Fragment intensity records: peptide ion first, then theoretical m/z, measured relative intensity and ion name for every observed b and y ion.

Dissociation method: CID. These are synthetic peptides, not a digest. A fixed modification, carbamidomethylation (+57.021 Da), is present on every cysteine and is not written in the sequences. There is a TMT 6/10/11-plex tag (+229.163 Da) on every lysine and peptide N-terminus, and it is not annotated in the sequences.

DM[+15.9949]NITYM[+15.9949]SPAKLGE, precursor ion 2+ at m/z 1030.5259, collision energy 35
345.1971 0.20 b1,
606.2755 0.10 b3,
675.4238 0.20 y4,
719.3596 0.40 b4,
820.4072 0.20 b5,
843.5137 0.80 y6,
858.4309 0.30 y13²⁺,
871.9465 0.90 b11²⁺,
928.4885 1.00 b12²⁺,
930.5458 0.70 y7,
956.9993 0.40 b13²⁺,
983.4705 0.40 b6,
1077.5812 0.20 y8,
1130.5060 0.10 b7,
1240.6445 0.40 y9,
1341.6921 0.50 y10,
1454.7762 0.10 y11,
1715.8546 0.10 y13

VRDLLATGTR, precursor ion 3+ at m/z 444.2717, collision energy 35
175.1190 0.22 y1,
217.6215 0.01 y4²⁺,
243.1735 0.14 b2²⁺,
253.1401 0.03 y5²⁺,
276.1666 0.02 y2,
300.6870 1.00 b3²⁺,
329.2386 0.07 b1,
333.1881 0.10 y3,
357.2290 0.12 b4²⁺,
366.2242 0.02 y7²⁺,
413.7710 0.16 b5²⁺,
423.7376 0.55 y8²⁺,
434.2358 0.33 y4,
449.2896 0.07 b6²⁺,
485.3397 0.04 b2,
499.8134 0.13 b7²⁺,
501.7882 0.02 y9²⁺,
505.2729 0.52 y5,
528.3242 0.30 b8²⁺,
578.8480 0.42 b9²⁺,
600.3667 0.05 b3,
618.3569 0.14 y6,
713.4507 0.04 b4,
731.4410 0.29 y7,
826.5348 0.02 b5,
846.4680 0.04 y8,
897.5719 0.01 b6,
1055.6411 0.01 b8

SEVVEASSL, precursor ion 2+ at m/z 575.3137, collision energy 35
219.1339 0.36 y2,
306.1660 0.21 y3,
377.2031 0.14 y4,
506.2457 0.43 y5,
545.3132 0.14 b3,
605.3141 0.07 y6,
644.3817 0.50 b4,
773.4243 0.43 b5,
844.4614 0.71 b6,
931.4934 1.00 b7

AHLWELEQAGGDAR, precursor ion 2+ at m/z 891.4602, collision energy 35
301.2073 0.22 b1,
438.2662 0.39 b2,
458.7278 0.11 y9²⁺,
475.2259 0.22 y5,
523.2491 0.11 y10²⁺,
546.2631 0.11 y6,
551.3503 0.50 b3,
616.2888 0.22 y11²⁺,
618.8323 0.11 b8²⁺,
674.3217 0.28 y7,
737.4296 0.28 b4,
741.3602 0.11 y13²⁺,
768.8859 0.06 b12²⁺,
803.3642 0.22 y8,
804.4044 0.22 b13²⁺,
866.4722 0.56 b5,
916.4483 0.39 y9,
979.5563 0.22 b6,
1045.4908 0.39 y10,
1108.5989 0.39 b7,
1231.5702 0.94 y11,
1236.6575 0.28 b8,
1307.6946 0.17 b9,
1344.6543 0.39 y12,
1364.7161 0.11 b10,
1481.7131 0.28 y13,
1536.7644 1.00 b12,
1607.8015 0.11 b13

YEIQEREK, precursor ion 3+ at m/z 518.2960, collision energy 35
188.6415 0.03 y1²⁺,
331.2133 0.52 y3²⁺,
376.2757 0.58 y1,
393.2336 0.01 b1,
395.7346 0.12 y4²⁺,
459.7639 0.07 y5²⁺,
505.3183 0.75 y2,
522.2761 1.00 b2,
524.7849 0.15 b6²⁺,
580.8273 0.07 y7²⁺,
589.3062 0.15 b7²⁺,
635.3602 0.40 b3,
661.4194 0.04 y3,
763.4188 0.13 b4,
790.4620 0.03 y4,
892.4614 0.18 b5

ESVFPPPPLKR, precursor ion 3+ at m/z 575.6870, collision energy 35
175.1190 0.02 y1,
359.2128 0.09 b1,
371.7605 0.02 y4²⁺,
420.2869 0.15 y5²⁺,
446.2448 0.11 b2,
468.8132 0.20 y6²⁺,
517.3396 0.65 y7²⁺,
532.3768 0.02 y2,
545.3132 0.46 b3,
590.8738 0.11 y8²⁺,
640.4080 0.02 y9²⁺,
645.4609 0.01 y3,
683.9241 0.18 y10²⁺,
692.3817 1.00 b4,
742.5137 0.15 y4,
775.9709 0.25 b10²⁺,
789.4344 0.04 b5,
839.5665 0.30 y5,
936.6192 0.24 y6,
1033.6720 0.18 y7,
1180.7404 0.01 y8

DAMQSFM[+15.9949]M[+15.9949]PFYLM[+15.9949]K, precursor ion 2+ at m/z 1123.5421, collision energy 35
345.1971 0.32 b1,
376.2757 0.45 y1,
416.2343 0.15 b2,
523.3112 0.17 y2,
547.2748 0.34 b3,
595.8112 0.02 y7²⁺,
636.3952 0.19 y3,
675.3333 0.53 b4,
742.8631 0.06 y9²⁺,
762.3654 0.47 b5,
799.4586 0.26 y4,
850.4084 0.04 y11²⁺,
909.4338 0.38 b6,
915.9286 0.06 y12²⁺,
946.5269 0.06 y5,
951.4472 0.15 y13²⁺,
1043.5797 1.00 y6,
1056.4691 0.49 b7,
1190.6151 0.19 y7,
1203.5045 0.40 b8,
1337.6505 0.13 y8,
1447.6257 0.15 b10,
1484.7189 0.15 y9,
1571.7510 0.11 y10,
1610.6891 0.11 b11,
1699.8096 0.04 y11,
1723.7732 0.17 b12,
1830.8500 0.04 y12,
1870.8086 0.09 b13,
1901.8871 0.13 y13

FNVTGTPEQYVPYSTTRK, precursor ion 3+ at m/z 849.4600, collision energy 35
376.2757 0.07 y1,
377.2386 0.08 b1,
411.2558 0.01 y5²⁺,
491.2816 0.16 b2,
532.3768 0.05 y2,
541.3138 0.35 y7²⁺,
590.3500 0.24 b3,
633.4245 0.01 y3,
672.3797 0.06 y9²⁺,
691.3976 0.16 b4,
734.4722 0.03 y4,
736.4089 0.23 y10²⁺,
748.4191 0.17 b5,
800.9302 0.03 y11²⁺,
821.5042 0.25 y5,
849.4567 0.06 y12²⁺,
899.9805 0.05 y13²⁺,
928.4912 0.18 y14²⁺,
979.0151 0.18 y15²⁺,
984.5676 0.04 y6,
1028.5493 0.11 y16²⁺,
1075.5621 0.14 b8,
1081.6204 1.00 y7,
1086.0521 0.23 b17²⁺,
1180.6887 0.12 y8,
1203.6207 0.11 b9,
1343.7521 0.05 y9,
1366.6841 0.07 b10,
1465.7524 0.09 b11,
1471.8107 0.01 y10,
1697.9060 0.03 y12

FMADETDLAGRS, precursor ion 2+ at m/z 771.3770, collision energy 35
319.1725 0.01 y3,
377.2386 0.12 b1,
390.2096 0.02 y4,
503.2936 0.54 y5,
508.2791 0.10 b2,
579.3162 0.08 b3,
618.3206 0.03 y6,
694.3431 0.52 b4,
719.3682 1.00 y7,
823.3857 0.14 b5,
848.4108 0.40 y8,
924.4334 0.03 b6,
963.4378 0.07 y9,
1034.4749 0.11 y10,
1039.4603 0.71 b7,
1152.5444 0.07 b8,
1165.5154 0.14 y11,
1223.5815 0.07 b9,
1280.6030 0.03 b10

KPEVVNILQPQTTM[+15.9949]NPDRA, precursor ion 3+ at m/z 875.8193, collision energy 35
407.2654 0.08 b3²⁺,
456.7996 0.06 b4²⁺,
458.2358 0.06 y4,
506.3338 0.08 b5²⁺,
563.3552 0.47 b6²⁺,
572.2787 0.04 y5,
573.7640 0.27 y10²⁺,
587.4281 0.08 b1,
619.8973 0.60 b7²⁺,
676.4393 0.78 b8²⁺,
684.4809 0.15 b2,
694.3354 0.02 y12²⁺,
719.3141 0.04 y6,
740.4686 1.00 b9²⁺,
750.8774 0.01 y13²⁺,
788.9950 0.02 b10²⁺,
807.8989 0.02 y14²⁺,
813.5234 0.03 b3,
820.3618 0.06 y7,
853.0243 0.03 b11²⁺,
857.4330 0.05 y15²⁺,
903.5481 0.03 b12²⁺,
912.5919 0.03 b4,
921.4095 0.08 y8,
1011.6603 0.05 b5,
1020.0150 0.01 y18²⁺,
1027.5896 0.02 b14²⁺,
1049.4680 0.03 y9,
1084.6111 0.08 b15²⁺,
1125.7032 0.05 b6,
1146.5208 0.91 y10,
1190.6510 0.05 b17²⁺,
1238.7872 0.06 b7,
1274.5793 0.14 y11,
1351.8713 0.09 b8,
1387.6635 0.09 y12,
1479.9299 0.15 b9,
1614.7904 0.01 y14

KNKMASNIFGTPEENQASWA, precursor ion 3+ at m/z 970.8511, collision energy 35
529.8681 0.01 b3²⁺,
587.4281 0.03 b1,
595.3884 0.01 b4²⁺,
630.9069 0.02 b5²⁺,
674.4229 0.03 b6²⁺,
676.3049 0.01 y6,
701.4710 0.01 b2,
731.4444 0.15 b7²⁺,
787.9864 0.17 b8²⁺,
805.3475 0.03 y7,
861.5206 0.37 b9²⁺,
890.0314 0.16 b10²⁺,
934.3901 0.02 y8,
940.5552 1.00 b11²⁺,
1031.4429 0.14 y9,
1053.6029 0.15 b13²⁺,
1118.1241 0.23 b14²⁺,
1132.4906 0.02 y10,
1175.1456 0.18 b15²⁺,
1189.5120 0.03 y11,
1239.1749 0.24 b16²⁺,
1260.8065 0.02 b5,
1274.6935 0.31 b17²⁺,
1318.2095 0.23 b18²⁺,
1336.5804 0.03 y12,
1461.8815 0.04 b7,
1574.9656 0.01 b8,
1721.7766 0.01 y16

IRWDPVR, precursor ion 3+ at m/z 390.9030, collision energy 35
175.1190 0.06 y1,
250.1813 0.04 b2²⁺,
343.2543 0.02 b1,
371.2401 0.45 y3,
400.7345 1.00 b4²⁺,
449.2608 0.02 b5²⁺,
486.2671 0.01 y4,
498.7950 0.04 b6²⁺,
499.3554 0.05 b2

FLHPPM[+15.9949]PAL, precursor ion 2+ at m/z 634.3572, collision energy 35
300.1918 0.11 y3,
362.7208 0.06 b4²⁺,
377.2386 0.07 b1,
411.2472 0.02 b5²⁺,
446.2415 0.02 y8²⁺,
447.2272 0.03 y4,
484.7649 0.39 b6²⁺,
490.3227 0.25 b2,
533.2913 0.04 b7²⁺,
544.2800 0.05 y5,
568.8098 0.65 b8²⁺,
627.3816 1.00 b3,
641.3327 0.53 y6,
724.4344 0.04 b4,
778.3916 0.02 y7,
891.4757 0.01 y8,
968.5225 0.14 b6

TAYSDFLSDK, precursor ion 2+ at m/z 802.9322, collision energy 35
331.2179 0.12 b1,
376.2757 0.63 y1,
402.2550 0.16 b2,
491.3027 0.08 y2,
520.7767 0.01 y7²⁺,
565.3184 0.22 b3,
578.3347 0.26 y3,
652.3503 0.12 b4,
691.4188 0.19 y4,
767.3773 1.00 b5,
838.4872 0.76 y5,
914.4457 0.22 b6,
953.5141 0.16 y6,
1027.5298 0.19 b7,
1040.5461 0.27 y7,
1114.5618 0.06 b8,
1203.6095 0.24 y8,
1229.5887 0.79 b9,
1274.6466 0.21 y9